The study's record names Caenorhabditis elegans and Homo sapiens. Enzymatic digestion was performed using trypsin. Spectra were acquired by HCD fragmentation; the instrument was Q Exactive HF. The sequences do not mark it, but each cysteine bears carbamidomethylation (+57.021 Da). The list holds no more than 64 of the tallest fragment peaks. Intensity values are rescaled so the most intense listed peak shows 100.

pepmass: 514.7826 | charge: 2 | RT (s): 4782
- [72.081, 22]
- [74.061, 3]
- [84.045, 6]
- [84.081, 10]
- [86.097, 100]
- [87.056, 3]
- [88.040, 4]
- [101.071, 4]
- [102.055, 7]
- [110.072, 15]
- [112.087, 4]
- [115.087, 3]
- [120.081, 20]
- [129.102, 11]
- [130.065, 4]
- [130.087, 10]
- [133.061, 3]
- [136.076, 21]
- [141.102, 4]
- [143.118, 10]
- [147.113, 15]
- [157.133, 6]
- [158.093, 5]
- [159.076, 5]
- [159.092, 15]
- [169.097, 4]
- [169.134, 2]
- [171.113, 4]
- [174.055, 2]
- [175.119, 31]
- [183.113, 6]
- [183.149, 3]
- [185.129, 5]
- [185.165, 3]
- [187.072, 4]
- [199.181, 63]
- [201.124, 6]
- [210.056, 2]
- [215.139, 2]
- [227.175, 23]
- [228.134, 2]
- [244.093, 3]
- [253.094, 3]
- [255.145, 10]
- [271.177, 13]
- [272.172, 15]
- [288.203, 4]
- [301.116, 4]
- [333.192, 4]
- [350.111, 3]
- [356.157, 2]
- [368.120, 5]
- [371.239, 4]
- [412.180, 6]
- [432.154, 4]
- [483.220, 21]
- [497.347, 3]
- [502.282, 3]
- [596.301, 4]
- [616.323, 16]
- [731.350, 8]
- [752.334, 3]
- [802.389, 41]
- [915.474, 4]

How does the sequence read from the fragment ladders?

Taking the precursor at m/z 514.7826 with its charge of 2+, we get a neutral mass of 1027.551 Da.

y series (read from the C-terminus; start 19.018, water plus a proton):
y1 175.119: +156.101 = R
y2 272.172: +97.053 = P
y3 371.239: +99.067 = V
y4 502.282: +131.043 = M
y5 616.323: +114.041 = N
y6 731.350: +115.027 = D
y7 802.389: +71.039 = A
y8 915.474: +113.085 = L/I
What is left from the last y ion to MH+: 113.08 = L/I

The peptide LIADNMVPR is the match, with a theoretical mass of 1027.548 Da. The masses do not tell L from I, so that choice is not read from the ladders.

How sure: near certain, 99%
Peak identities: 72.081 immonium V; 86.097 immonium L/I; 87.056 immonium N; 88.040 immonium D; 112.087 immonium R-NH3; 157.133 int. IA-CO; 158.093 y1-NH3; 159.076 int. AD-CO; 175.119 y1; 185.129 int. IA; 187.072 int. AD; 199.181 a2; 227.175 b2; 255.145 y2-NH3; 272.172 y2; 301.116 int. ADN; 371.239 y3; 432.154 int. ADNM; 502.282 y4; 616.323 y5; 731.350 y6; 802.389 y7; 915.474 y8